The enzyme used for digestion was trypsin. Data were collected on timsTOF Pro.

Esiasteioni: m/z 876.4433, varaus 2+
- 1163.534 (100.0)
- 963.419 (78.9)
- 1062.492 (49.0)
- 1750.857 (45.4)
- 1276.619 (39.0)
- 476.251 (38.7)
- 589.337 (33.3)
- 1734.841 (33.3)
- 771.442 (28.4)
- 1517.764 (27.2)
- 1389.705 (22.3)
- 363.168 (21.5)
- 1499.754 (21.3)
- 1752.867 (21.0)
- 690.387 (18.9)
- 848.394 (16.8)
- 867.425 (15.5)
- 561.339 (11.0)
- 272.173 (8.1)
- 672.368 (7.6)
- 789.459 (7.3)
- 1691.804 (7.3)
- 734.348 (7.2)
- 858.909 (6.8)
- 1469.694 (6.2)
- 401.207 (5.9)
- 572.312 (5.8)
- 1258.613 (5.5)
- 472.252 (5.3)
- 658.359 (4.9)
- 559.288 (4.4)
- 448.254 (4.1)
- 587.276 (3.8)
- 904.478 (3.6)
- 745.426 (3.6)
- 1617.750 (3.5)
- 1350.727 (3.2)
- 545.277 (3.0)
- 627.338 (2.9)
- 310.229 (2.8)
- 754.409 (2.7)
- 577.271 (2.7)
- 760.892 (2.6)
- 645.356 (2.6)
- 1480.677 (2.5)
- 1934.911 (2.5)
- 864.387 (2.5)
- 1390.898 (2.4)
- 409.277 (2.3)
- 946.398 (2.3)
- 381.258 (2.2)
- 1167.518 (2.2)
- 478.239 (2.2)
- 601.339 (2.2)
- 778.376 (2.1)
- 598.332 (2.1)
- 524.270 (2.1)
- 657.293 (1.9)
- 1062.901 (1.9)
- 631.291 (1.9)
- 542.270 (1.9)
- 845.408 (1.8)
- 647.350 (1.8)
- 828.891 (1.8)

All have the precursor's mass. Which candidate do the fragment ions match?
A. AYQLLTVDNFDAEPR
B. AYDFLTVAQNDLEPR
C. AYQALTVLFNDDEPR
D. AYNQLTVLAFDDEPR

Final answer: A, AYQLLTVDNFDAEPR. A count of matched b and y ions gives 17 for A, 4 for B, 6 for C and 4 for D.

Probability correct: 90%
Peak annotations: 272.173 y2; 363.168 b3; 448.254 a4; 472.252 y4; 476.251 b4; 561.339 a5; 572.312 b5-NH3; 587.276 y5; 589.337 b5; 672.368 b6-H2O; 690.387 b6; 734.348 y6; 771.442 b7-H2O; 789.459 b7; 848.394 y7; 867.425 prec-H2O(2+); 904.478 b8; 946.398 y8-NH3; 963.419 y8; 1062.492 y9; 1163.534 y10; 1258.613 y11-H2O; 1276.619 y11; 1389.705 y12; 1499.754 y13-H2O; 1517.764 y13